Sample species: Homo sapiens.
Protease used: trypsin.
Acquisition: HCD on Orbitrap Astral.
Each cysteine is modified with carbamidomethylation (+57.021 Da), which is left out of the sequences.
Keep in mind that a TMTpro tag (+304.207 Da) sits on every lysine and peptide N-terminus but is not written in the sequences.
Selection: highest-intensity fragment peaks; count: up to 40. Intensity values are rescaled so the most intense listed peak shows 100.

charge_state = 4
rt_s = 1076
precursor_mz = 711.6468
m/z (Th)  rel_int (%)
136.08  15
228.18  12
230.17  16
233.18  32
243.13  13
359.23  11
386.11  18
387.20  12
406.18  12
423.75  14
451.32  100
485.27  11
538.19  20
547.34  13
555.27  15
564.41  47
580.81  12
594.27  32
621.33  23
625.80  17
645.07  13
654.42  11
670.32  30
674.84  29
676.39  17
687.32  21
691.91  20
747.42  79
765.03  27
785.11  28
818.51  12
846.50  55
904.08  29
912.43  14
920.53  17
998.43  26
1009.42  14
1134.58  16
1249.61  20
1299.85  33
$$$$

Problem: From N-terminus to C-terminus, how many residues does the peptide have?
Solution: It has 19 residues.

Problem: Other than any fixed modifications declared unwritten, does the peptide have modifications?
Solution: No reportable modification.

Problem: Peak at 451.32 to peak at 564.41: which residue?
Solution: The spacing of 113.09 matches leucine or isoleucine (L/I), whose residue mass is 113.08.

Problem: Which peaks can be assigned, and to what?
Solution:
- 136.08: imm(Y)
- 451.32: y(1)
- 547.34: b(2)
- 564.41: y(2)
- 676.39: b(3)
- 691.91: y(9)^2
- 747.42: b(4)
- 846.50: b(5)
- 1134.58: b(7)
- 1249.61: b(8)

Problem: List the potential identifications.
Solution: ELEAVCQDVLSLLDNYLIK
Confidence in the match: secure

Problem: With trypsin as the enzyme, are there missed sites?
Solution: There are none.

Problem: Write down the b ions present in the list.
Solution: b2, b3, b4, b5, b7 and b8.

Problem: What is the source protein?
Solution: 14-3-3 protein gamma (YWHAG, P61981), residues 92 to 110.

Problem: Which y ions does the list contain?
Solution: y1, y2 and y9.